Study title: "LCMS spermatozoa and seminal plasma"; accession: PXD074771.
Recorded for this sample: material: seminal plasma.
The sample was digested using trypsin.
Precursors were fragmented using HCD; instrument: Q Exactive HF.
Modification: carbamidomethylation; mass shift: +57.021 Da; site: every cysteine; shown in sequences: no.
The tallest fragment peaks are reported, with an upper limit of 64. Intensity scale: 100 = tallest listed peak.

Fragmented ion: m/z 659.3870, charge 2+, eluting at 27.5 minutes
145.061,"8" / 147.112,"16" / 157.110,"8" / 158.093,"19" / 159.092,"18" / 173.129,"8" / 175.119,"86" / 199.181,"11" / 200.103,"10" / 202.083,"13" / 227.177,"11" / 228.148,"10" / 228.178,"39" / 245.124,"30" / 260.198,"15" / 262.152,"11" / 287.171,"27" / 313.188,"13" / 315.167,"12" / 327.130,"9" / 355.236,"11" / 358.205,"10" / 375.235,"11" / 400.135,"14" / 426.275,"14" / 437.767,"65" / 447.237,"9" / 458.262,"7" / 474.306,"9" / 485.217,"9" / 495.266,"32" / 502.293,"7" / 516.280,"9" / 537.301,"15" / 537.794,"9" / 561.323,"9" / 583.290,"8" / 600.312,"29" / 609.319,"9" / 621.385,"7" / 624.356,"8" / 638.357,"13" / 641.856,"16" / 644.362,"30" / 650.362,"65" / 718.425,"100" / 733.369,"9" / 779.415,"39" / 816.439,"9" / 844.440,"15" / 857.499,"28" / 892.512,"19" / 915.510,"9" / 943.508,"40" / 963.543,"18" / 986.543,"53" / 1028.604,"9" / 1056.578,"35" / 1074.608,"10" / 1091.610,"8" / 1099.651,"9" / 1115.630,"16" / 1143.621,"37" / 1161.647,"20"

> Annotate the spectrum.
779.415 y8
495.266 y5
892.512 y9
963.543 y10
147.112 y1
426.275 b4
355.236 b3
227.177 b2
199.181 a2
609.319 y6
537.794 y11-17(2+)
1091.610 y11

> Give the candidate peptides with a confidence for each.
LLQALGLNPGHGK
Chance of being right: 0.99
Probably mixed in: SGGIERPFVLSR, 2+, precursor 659.37. Ions: b2 145.061, y1 175.119, b3 202.083, y2 262.152, b4 315.167, y3 375.235, y4 474.306, b6 600.312, y6 718.425, b8 844.440, b9 943.508, b11 1143.621